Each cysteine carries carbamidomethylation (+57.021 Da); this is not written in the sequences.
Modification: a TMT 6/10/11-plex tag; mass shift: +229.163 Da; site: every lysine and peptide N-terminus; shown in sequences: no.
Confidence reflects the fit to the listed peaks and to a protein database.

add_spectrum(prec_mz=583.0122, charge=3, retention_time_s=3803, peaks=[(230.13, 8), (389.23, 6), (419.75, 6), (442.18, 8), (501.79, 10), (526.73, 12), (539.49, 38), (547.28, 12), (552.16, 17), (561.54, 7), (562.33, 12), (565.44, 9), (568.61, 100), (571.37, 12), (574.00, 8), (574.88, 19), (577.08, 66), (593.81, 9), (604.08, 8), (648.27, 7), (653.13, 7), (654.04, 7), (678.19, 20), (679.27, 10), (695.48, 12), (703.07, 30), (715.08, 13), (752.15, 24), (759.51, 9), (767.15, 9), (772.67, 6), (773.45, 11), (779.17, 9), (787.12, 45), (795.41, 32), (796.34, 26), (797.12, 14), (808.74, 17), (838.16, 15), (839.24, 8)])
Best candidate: IGGFYALTPRPGLR
Chance of being right: 0.99
Other candidates: n/a
Theoretical neutral mass: 1746.0144 Da
Precursor error: +0.2 ppm
Cleavages seen: 7 of 13
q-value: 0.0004
Observed mass: 1746.015 Da
Annotation: 442.18 y4 | 695.48 y6 | 703.07 y13^2+ | 604.08 b4 | 767.15 b5 | 838.16 b6 | 419.75 b6^2+ | 526.73 b8^2+ | 653.13 b10^2+ | 787.12 b13^2+ | 678.19 y6-NH3 | 577.08 precursor-H2O^3+ | 679.27 y6-NH3 isotope | 839.24 b6 isotope

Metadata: Origin (species): Mus musculus. Cleaved with trypsin. The spectra were recorded with CID fragmentation. Low-resolution MS/MS; allow 0.5 m/z on fragment masses.